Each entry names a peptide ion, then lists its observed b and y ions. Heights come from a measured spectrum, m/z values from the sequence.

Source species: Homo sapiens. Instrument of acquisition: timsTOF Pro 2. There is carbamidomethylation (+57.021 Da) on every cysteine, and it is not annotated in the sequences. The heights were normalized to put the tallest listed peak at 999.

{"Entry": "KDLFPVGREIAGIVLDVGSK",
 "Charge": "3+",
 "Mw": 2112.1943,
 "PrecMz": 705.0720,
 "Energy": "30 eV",
 "ions": [[357.21, 318, "b3+"], [390.23, 827, "y4+"], [504.28, 701, "b4+"], [601.33, 490, "b5+"], [698.90, 701, "b13++"], [700.40, 404, "b6+"], [707.41, 807, "y14++"], [717.41, 284, "y7+"], [805.47, 999, "y16++"], [830.50, 139, "y8+"], [862.49, 715, "b16++"], [879.00, 522, "y17++"], [912.02, 926, "b17++"], [935.54, 953, "y18++"], [993.06, 655, "y19++"]]}

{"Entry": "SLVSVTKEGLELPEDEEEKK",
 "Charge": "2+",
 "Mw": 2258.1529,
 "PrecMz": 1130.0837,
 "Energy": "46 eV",
 "ions": [[715.43, 949, "b7+"], [844.48, 394, "b8+"], [1003.46, 999, "y8+"], [1014.58, 303, "b10+"], [1143.63, 919, "b11+"], [1245.58, 919, "y10+"], [1415.69, 262, "y12+"]]}

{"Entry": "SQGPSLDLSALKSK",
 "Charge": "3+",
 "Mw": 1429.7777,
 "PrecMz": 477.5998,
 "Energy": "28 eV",
 "ions": [[273.12, 295, "b3+"], [362.24, 586, "y3+"], [373.74, 558, "y7++"], [475.32, 214, "y4+"], [546.36, 473, "y5+"], [579.84, 999, "y11++"], [608.35, 324, "y12++"], [633.39, 465, "y6+"], [685.32, 336, "b7+"], [746.48, 243, "y7+"], [798.40, 332, "b8+"], [861.50, 696, "y8+"], [885.43, 186, "b9+"], [974.59, 36, "y9+"], [1061.62, 736, "y10+"]]}

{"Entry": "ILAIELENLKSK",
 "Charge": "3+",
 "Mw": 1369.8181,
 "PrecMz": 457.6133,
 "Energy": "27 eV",
 "ions": [[416.25, 999, "y7++"], [572.83, 985, "y10++"], [589.37, 426, "y5+"], [612.86, 63, "b11++"], [718.41, 63, "y6+"], [831.49, 615, "y7+"], [960.54, 587, "y8+"], [1073.62, 622, "y9+"]]}

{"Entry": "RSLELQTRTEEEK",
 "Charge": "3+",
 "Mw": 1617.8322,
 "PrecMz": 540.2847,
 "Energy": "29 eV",
 "ions": [[276.16, 293, "y2+"], [357.22, 312, "b3+"], [396.20, 331, "y6++"], [405.20, 343, "y3+"], [446.72, 419, "y7++"], [486.27, 564, "b4+"], [492.78, 369, "b8++"], [543.31, 536, "b9++"], [567.29, 388, "y9++"], [599.35, 441, "b5+"], [607.83, 397, "b10++"], [631.81, 318, "y10++"], [635.29, 280, "y5+"], [672.35, 999, "b11++"], [688.36, 233, "y11++"], [727.41, 318, "b6+"], [731.87, 205, "y12++"], [736.87, 851, "b12++"], [791.39, 211, "y6+"], [892.44, 236, "y7+"], [1020.50, 139, "y8+"]]}

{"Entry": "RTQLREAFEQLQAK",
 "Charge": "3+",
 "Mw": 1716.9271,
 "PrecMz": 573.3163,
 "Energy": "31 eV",
 "ions": [[328.20, 569, "b5++"], [499.30, 417, "b4+"], [501.78, 748, "b8++"], [566.30, 587, "b9++"], [587.35, 300, "y5+"], [630.33, 999, "b10++"], [655.40, 385, "b5+"], [686.87, 941, "b11++"], [716.39, 542, "y6+"], [750.90, 640, "b12++"], [786.42, 609, "b13++"], [863.46, 242, "y7+"], [934.50, 215, "y8+"], [1063.54, 260, "y9+"]]}

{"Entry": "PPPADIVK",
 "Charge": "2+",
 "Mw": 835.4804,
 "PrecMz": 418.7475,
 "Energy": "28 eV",
 "ions": [[474.29, 629, "y4+"], [478.23, 579, "b5+"], [642.38, 999, "y6+"], [690.38, 699, "b7+"], [739.43, 629, "y7+"]]}